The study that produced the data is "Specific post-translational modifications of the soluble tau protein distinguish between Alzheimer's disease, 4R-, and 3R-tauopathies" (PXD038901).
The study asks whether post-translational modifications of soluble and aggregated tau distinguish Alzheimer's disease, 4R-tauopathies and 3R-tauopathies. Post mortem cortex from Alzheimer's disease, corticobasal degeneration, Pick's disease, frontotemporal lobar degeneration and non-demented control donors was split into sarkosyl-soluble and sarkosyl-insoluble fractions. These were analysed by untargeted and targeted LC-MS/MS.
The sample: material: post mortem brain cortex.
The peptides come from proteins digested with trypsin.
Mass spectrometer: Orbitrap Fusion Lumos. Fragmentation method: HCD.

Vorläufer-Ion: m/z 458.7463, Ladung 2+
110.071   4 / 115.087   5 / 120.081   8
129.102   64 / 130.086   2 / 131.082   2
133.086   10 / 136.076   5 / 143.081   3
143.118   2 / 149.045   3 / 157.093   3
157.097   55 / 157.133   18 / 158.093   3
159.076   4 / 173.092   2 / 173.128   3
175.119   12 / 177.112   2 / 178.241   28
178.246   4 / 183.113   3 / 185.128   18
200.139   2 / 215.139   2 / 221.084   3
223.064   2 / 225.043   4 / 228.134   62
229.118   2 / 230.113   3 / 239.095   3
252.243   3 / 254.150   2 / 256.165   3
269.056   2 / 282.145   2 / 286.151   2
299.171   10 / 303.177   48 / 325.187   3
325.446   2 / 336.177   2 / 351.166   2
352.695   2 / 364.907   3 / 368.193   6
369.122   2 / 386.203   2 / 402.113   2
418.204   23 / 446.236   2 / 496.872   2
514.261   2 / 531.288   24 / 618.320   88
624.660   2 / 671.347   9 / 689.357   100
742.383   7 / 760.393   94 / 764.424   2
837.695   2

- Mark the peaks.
  * 175.119 = y_1 +R
* 303.177 = y_3 +GA
* 418.204 = y_4 +D
* 531.288 = y_5 +L
* 618.320 = y_6 +S
* 689.357 = y_7 +A
* 760.393 = y_8 +A
* 157.097 = b_1 +(carb)-L
* 228.134 = b_2 +A
* 299.171 = b_3 +A
* 386.203 = b_4 +S
* 158.093 = y_1-NH3
* 286.151 = y_3-NH3
* 514.261 = y_5-NH3
* 336.177 = y_7-H2O++
* 368.193 = b_4-H2O
* 129.102 = a_1
* 200.139 = a_2
* 115.087 = int(AA-CO)
* 131.082 = int(AS-CO)
* 143.081 = int(AA)
* 159.076 = int(AS)
* 229.118 = int(LD)
* 230.113 = int(AAS)

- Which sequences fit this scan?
  (carb)-LAASLDGAR
Estimated probability: 0.85
Not ruled out: something unlisted (0.15)

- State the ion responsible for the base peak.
  The peak at m/z 689.357 is assigned to y_7, which represents the last 7 residues (ASLDGAR), charge 1+.

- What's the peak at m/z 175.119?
  m/z 175.119 = y_1; the last residue (R), charge 1+.

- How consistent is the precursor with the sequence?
  The error is +0.7 ppm, given a calculated m/z of 458.7460.